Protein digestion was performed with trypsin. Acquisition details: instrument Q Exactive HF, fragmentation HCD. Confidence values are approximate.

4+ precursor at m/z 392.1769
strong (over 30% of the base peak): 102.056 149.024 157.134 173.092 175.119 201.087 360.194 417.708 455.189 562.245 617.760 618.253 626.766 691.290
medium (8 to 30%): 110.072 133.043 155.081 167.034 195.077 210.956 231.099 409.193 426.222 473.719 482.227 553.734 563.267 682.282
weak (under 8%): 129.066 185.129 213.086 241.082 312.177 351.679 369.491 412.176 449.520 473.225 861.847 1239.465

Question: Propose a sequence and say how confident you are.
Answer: LAEEC(+57.02)EDRHNHR (prob. 99%)

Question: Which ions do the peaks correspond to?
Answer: 626.766 -> y_9 2+, 562.245 -> y_8 2+, 173.092 -> int AE-CO, 175.119 -> y_1, 360.194 -> y_5 2+, 617.760 -> y_9-H2O 2+, 691.290 -> y_10 2+, 157.134 -> a_2, 102.056 -> imm(E), 201.087 -> int AE, 417.708 -> y_6 2+, 618.253 -> y_9-NH3 2+, 682.282 -> y_10-H2O 2+, 110.072 -> imm(H), 482.227 -> y_7 2+, 426.222 -> y_3, 133.043 -> imm(C(cam)), 553.734 -> y_8-NH3 2+, 409.193 -> y_3-NH3, 473.719 -> y_7-NH3 2+, 312.177 -> y_2, 351.679 -> y_5-NH3 2+, 473.225 -> y_7-H2O 2+, 185.129 -> b_2

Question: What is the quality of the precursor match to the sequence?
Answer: The calculated value is m/z 392.1773, and the resulting error is -1.0 ppm.

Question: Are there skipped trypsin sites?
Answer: The number of missed sites is 1: after R8.

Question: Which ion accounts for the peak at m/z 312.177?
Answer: That's y_2 at m/z 312.177, in other words the last 2 residues (HR), charge 1+.

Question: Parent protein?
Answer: YmaF family (CD630_36200, Q181M3), residues 32 to 43.